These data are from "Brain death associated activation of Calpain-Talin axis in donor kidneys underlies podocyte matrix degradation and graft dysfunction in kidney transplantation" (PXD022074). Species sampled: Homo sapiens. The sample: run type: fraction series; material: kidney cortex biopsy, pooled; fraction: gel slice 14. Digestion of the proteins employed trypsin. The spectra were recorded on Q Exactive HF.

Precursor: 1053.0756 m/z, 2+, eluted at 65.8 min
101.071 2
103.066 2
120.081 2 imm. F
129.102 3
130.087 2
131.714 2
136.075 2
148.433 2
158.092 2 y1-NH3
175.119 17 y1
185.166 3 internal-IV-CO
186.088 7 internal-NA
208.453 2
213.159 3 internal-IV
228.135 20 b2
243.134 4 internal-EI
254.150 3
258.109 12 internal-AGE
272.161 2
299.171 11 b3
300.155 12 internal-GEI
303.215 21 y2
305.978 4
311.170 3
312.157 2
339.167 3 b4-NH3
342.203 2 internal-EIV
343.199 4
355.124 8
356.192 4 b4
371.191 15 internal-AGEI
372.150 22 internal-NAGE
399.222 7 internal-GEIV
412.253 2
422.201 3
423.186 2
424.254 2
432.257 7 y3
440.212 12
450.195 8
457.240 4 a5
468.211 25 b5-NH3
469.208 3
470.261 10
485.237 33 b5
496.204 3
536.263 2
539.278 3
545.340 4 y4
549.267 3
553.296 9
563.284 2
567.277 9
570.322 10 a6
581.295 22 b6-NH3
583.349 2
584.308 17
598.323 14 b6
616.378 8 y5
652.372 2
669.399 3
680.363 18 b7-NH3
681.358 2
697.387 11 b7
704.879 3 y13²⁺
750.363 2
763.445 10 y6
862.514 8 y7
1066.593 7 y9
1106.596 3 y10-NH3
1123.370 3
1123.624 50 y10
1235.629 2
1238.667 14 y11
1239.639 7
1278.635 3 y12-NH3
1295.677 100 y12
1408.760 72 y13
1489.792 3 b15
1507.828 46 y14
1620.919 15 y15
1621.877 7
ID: LNAGEIVIGDGGFVFALEKR (secure, 99%)
Modified residues: none | Calculated mass: 2104.1317 Da | Intensity explained: 80% | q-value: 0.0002 | Protein match: Betaine--homocysteine S-methyltransferase 1 (BHMT, Q93088) | Location: 17-36 | Organism: Homo sapiens | Neutral mass: 2104.137 Da | Residues whose order the peaks leave open: L1-N2, G12-F13